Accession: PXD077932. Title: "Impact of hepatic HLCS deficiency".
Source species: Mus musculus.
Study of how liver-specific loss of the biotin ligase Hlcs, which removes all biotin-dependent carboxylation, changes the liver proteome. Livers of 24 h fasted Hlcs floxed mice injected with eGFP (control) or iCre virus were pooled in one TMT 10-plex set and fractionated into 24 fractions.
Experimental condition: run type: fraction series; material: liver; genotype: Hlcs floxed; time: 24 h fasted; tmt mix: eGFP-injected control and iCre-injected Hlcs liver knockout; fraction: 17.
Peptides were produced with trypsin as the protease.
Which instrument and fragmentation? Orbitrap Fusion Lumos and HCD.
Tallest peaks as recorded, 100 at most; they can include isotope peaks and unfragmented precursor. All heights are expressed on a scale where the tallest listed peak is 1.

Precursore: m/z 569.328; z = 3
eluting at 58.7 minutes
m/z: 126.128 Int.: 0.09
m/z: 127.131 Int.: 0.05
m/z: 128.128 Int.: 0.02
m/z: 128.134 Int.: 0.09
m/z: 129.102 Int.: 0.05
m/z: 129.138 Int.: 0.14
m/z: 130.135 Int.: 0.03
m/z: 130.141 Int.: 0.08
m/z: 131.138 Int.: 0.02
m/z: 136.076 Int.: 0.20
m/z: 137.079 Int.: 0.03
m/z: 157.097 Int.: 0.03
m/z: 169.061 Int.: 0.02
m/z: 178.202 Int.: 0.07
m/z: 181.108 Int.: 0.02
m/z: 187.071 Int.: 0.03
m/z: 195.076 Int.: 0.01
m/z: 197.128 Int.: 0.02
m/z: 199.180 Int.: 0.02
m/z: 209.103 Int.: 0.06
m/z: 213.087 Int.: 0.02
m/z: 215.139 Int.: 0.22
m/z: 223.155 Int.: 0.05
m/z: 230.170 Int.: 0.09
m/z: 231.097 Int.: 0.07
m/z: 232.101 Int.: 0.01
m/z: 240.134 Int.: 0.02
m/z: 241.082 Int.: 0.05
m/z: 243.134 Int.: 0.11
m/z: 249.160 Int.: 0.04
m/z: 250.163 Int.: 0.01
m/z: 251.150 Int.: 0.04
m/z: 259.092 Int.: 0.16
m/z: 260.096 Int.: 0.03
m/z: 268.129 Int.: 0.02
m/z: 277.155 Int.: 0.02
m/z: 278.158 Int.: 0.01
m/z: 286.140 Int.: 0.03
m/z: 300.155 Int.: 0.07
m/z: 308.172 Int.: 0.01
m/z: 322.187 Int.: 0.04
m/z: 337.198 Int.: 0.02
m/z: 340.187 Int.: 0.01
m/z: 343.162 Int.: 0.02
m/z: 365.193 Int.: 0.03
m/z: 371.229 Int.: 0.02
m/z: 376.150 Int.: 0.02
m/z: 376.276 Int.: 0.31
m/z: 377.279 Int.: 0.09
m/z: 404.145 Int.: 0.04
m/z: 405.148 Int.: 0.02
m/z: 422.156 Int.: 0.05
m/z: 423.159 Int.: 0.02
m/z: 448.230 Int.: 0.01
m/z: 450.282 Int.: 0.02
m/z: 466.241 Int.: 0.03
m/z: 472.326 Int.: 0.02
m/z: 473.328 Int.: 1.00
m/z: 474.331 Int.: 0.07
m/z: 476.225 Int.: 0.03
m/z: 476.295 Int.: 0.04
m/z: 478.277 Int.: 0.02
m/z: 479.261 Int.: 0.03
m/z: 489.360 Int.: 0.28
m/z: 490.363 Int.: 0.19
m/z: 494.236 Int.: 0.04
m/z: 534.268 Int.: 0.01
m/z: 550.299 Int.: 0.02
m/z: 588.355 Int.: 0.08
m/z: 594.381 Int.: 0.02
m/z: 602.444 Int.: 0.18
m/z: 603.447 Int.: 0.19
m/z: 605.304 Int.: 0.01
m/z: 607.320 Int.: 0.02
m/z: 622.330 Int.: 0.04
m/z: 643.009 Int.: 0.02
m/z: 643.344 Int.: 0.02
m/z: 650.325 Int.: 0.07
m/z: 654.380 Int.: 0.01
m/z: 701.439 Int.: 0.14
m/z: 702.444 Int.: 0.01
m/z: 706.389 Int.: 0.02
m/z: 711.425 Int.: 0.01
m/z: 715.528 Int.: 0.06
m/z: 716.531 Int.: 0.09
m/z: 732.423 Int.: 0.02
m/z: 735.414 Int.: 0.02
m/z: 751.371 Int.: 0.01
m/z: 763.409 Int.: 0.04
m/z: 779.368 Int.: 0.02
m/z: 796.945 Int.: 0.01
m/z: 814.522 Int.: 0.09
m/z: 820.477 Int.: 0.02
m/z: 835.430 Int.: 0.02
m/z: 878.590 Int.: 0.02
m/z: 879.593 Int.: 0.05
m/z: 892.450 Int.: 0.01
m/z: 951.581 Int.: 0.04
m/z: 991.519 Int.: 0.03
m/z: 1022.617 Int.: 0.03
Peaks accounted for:
m/z 376.276: y1+ +K(+229.16)
m/z 473.328: y2+ +P
m/z 588.355: y3+ +D
m/z 701.439: y4+ +I
m/z 814.522: y5+ +I
m/z 951.581: y6+ +H
m/z 476.295: y6++
m/z 1022.617: y7+ +A
m/z 654.380: y10++ +EGV
m/z 732.423: y12++ +GV
m/z 796.945: y13++ +E
m/z 243.134: b2+ +LE
m/z 300.155: b3+ +G
m/z 892.450: b9+
m/z 215.139: a2+
m/z 129.102: int(GV-CO)
m/z 157.097: int(GV)
m/z 169.061: int(EG-H2O)
m/z 181.108: int(AH-CO)
m/z 187.071: int(EG)
m/z 209.103: int(AH)
m/z 213.087: int(DP)
m/z 223.155: int(HI-CO)
m/z 251.150: int(HI)
m/z 268.129: int(EGV-H2O)
m/z 286.140: int(EGV)
m/z 308.172: int(VAH)
m/z 322.187: int(AHI)
m/z 343.162: int(GVEG)
m/z 365.193: int(GVAH)
m/z 479.261: int(HIID)
m/z 230.170: whole tag
m/z 126.128: reporter
m/z 127.131: reporter
m/z 128.128: reporter
m/z 128.134: reporter
m/z 129.138: reporter
m/z 130.135: reporter
m/z 130.141: reporter
m/z 131.138: reporter
m/z 377.279: y1+ 13C
m/z 474.331: y2+ 13C
m/z 702.444: y4+ 13C
Call: LEGVEGVAHIIDPK(+229.16) - secure, 99%
Modified residues: a TMT 6/10/11-plex tag on K14; Molecular formula: C74[13C]4H129N18[15N]O23; Explained intensity: 57%; Bond coverage: 11 of 13; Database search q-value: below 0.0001